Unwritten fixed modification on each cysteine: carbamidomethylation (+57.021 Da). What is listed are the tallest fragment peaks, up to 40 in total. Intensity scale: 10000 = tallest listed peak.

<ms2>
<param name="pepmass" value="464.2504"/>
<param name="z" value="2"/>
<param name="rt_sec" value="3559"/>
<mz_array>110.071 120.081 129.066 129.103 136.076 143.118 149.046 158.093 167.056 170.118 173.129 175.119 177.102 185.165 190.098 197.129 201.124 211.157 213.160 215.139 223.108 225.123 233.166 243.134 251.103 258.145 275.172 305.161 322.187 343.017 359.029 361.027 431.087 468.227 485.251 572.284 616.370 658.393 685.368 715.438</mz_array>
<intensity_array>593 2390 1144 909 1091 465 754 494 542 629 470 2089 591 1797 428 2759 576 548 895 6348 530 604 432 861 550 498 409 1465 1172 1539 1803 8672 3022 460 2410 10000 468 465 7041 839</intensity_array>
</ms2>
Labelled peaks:
y1+ 175.12
y2+ 322.19
y3+ 485.25
y4+ 572.28
y5+ 685.37
b2+ 243.13
y1-NH3+ 158.09
y2-NH3+ 305.16
y3-NH3+ 468.23
b2-H2O+ 225.12
a2+ 215.14
int. IS-CO 173.13
int. IS 201.12
int. SY-CO 223.11
int. SY 251.10
imm F 120.08
imm Y 136.08
First choice: EIISYFR, medium, 70%; or ELISYFR, very low, 30%

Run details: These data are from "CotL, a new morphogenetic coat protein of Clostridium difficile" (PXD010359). The sample material stems from Clostridioides difficile 630. Sample conditions: strain: 630; material: spores; extract: total spore proteins, urea 8 M. Proteins were subjected to digestion with trypsin. Data were collected with HCD fragmentation on Q Exactive HF.